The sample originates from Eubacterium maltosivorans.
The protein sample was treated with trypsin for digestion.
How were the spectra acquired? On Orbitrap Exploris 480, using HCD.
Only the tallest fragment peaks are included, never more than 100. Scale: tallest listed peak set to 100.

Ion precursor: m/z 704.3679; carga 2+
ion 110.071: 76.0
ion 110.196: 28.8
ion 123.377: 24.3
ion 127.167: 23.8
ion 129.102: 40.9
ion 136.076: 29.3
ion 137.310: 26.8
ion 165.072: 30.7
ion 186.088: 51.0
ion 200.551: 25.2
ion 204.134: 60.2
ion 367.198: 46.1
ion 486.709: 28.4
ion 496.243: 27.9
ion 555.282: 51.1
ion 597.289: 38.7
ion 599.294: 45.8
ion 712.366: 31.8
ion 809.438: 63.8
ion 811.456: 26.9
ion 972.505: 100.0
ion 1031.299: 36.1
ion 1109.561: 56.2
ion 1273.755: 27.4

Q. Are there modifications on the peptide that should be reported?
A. No, none.

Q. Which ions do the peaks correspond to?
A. 204.134 is y2 +GK | 367.198 is y3 +Y | 496.243 is y4 +E | 597.289 is y5 +T | 809.438 is y7 +LV | 972.505 is y8 +Y | 1109.561 is y9 +H | 555.282 is y9^2 | 186.088 is b2 +AN | 599.294 is b5 +IHY | 712.366 is b6 +L | 811.456 is b7 +V | 129.102 is y1-H2O | 110.071 is immonium H | 136.076 is immonium Y

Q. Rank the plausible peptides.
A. ANIHYLVTEYGK (firm)

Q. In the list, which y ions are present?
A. y2, y3, y4, y5, y7, y8 and y9.

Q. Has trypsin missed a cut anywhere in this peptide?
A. None.

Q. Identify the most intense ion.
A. Peak at m/z 972.505, assigned y8: the last 8 residues (YLVTEYGK), charge 1+.

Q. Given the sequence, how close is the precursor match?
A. Calculation gives m/z 704.3670, hence an error of +1.3 ppm.